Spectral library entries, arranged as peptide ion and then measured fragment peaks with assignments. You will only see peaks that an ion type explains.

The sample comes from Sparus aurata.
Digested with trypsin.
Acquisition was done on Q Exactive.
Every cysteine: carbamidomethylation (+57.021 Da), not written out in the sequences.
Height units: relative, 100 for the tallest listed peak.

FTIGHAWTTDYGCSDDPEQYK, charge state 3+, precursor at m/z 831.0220
[221.128 13] = a2
[310.175 13] = y2
[355.160 17] = int PEQ
[421.207 15] = y3-NH3
[438.233 12] = y3
[556.286 14] = b5
[627.324 25] = b6
[664.328 100] = y5
[779.355 28] = y6
[894.379 13] = y7
[981.412 31] = y8
[1130.524 25] = b10
[1131.528 28] = b10 M+1
[1198.465 26] = y10
Confidence in the match: 99%

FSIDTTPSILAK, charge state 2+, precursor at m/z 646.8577
[120.080 100] = Imm-F
[129.102 81] = y1-H2O
[130.086 21] = y1-NH3
[147.112 32] = y1
[201.122 23] = y2-NH3
[207.112 31] = a2
[217.096 8] = b2-H2O
[218.149 14] = y2
[235.106 26] = b2
[298.175 8] = int PSI
[331.232 12] = y3
[628.399 36] = y6
[729.445 11] = y7
[830.494 21] = y8
[945.519 28] = y9
[1058.603 9] = y10
Confidence in the match: 99%

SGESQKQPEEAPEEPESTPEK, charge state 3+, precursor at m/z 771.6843
[187.070 7] = int GE
[199.106 42] = int TP
[209.091 7] = int PE-H2O
[216.096 10] = int SQ
[217.080 7] = int ES
[227.101 71] = int PE
[274.101 18] = b3
[328.148 7] = int TPE
[338.132 7] = int PEE-H2O
[356.142 65] = int PEE
[361.133 9] = b4
[373.176 7] = b7++
[373.206 45] = y3
[394.193 7] = y7++
[427.181 18] = int PEEA
[471.180 9] = b5-H2O
[474.254 11] = y4
[486.224 13] = b9++
[489.192 9] = b5
[542.236 8] = b10-NH3++
[550.744 12] = b10++
[561.285 16] = y5
[562.758 9] = y10-H2O++
[571.760 78] = y10++
[586.263 8] = b11++
[617.284 8] = b6
[727.334 13] = b7-H2O
[728.323 8] = b7-NH3
[745.343 66] = b7
[787.377 92] = y7
[898.414 13] = y8-H2O
[916.420 30] = y8
[971.438 8] = b9
[1045.464 24] = y9
[1100.482 14] = b10
[1142.513 100] = y10
[1153.502 10] = b11-H2O
[1154.500 13] = b11-NH3
[1171.513 25] = b11
[1213.555 16] = y11
[1568.688 7] = y14
Confidence in the match: 99%

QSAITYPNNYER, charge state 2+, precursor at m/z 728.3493
[101.071 11] = a1
[102.055 9] = Imm-E
[136.075 11] = Imm-Y
[158.091 8] = y1-NH3
[175.118 33] = y1
[198.086 18] = b2-H2O
[199.070 7] = b2-NH3
[215.138 7] = int IT
[216.096 26] = b2
[269.122 26] = b3-H2O
[272.158 7] = int SAI
[287.133 34] = b3
[382.205 14] = b4-H2O
[383.189 7] = b4-NH3
[396.683 6] = y6++
[400.215 8] = b4
[478.212 7] = y7++
[484.237 7] = b5-NH3
[719.333 14] = parent-H2O++
[719.837 18] = parent-H2O++ M+1
[775.330 9] = y6-NH3
[792.357 100] = y6
[955.420 35] = y7
[1056.466 75] = y8
[1169.544 19] = y9
[1240.581 9] = y10
Confidence in the match: 99%